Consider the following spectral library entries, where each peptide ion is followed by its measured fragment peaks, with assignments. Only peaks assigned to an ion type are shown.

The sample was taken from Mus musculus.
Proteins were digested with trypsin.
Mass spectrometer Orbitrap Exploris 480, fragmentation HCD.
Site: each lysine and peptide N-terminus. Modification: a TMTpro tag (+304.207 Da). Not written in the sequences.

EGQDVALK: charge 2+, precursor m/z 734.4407
305.216	52	intact tag
406.264	14	a1
434.258	76	b1
451.322	94	y1
491.280	23	b2
564.407	64	y2
619.341	45	b3
635.443	77	y3
725.436	16	precursor-H2O++
805.443	9	a5
833.436	84	b5
849.541	29	y5
876.479	21	a6
904.474	100	b6
989.564	8	a7
1017.556	63	b7
1034.622	52	y7
Match confidence: high

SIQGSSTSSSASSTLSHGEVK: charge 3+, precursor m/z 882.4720
197.104	5	int. SH-CO
225.099	9	int. SH
305.216	9	intact tag
324.132	7	int. HGE
392.247	21	b1
437.261	30	y5++
451.322	55	y1
480.778	8	y6++
505.334	19	b2
550.391	34	y2
587.846	8	y8++
633.392	32	b3
679.435	15	y3
690.413	9	b4
736.456	100	y4
777.445	19	b5
846.467	6	b6-H2O
864.479	14	b6
873.515	39	y5
876.802	11	precursor-NH3+++
960.549	39	y6
965.528	15	b7
1052.561	10	b8
1053.564	11	b8 M+1
1073.634	13	y7
1139.591	6	b9
1140.596	9	b9 M+1
1226.624	8	b10
1227.627	9	b10 M+1
1261.716	7	y9
1297.661	12	b11
1348.748	7	y10
1349.748	8	y10 M+1
1384.698	6	b12
1453.712	5	b13-H2O
Match confidence: high

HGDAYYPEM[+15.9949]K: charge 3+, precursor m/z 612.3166
136.076	100	Y immonium
199.109	18	int. PE-CO
227.104	19	int. PE
305.216	18	intact tag
307.666	99	b3++
343.185	92	b4++
380.732	10	y4-CH4SO++
403.725	10	y4-H2O++
412.732	24	y4++
442.277	17	b1
451.322	54	y1
534.361	26	y2-CH4SO
581.334	17	y2-NH3
598.358	11	y2
614.326	29	b3
663.403	17	y3-CH4SO
685.363	57	b4
727.403	16	y3
760.459	40	y4-CH4SO
820.431	23	a5
824.455	23	y4
848.426	36	b5
Match confidence: high

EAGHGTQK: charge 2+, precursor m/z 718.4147
305.216	22	intact tag
406.264	21	a1
434.259	100	b1
437.759	11	y5++
451.322	61	y1
505.296	41	b2
562.319	54	b3
562.356	19	y2-NH3
579.382	18	y2
671.381	46	a4
699.378	75	b4
709.407	17	precursor-H2O++
737.451	94	y4
756.400	36	b5
839.436	11	b6-H2O
857.448	33	b6
874.512	31	y5
931.532	42	y6
957.513	12	a7
985.506	43	b7
1002.571	43	y7
Match confidence: high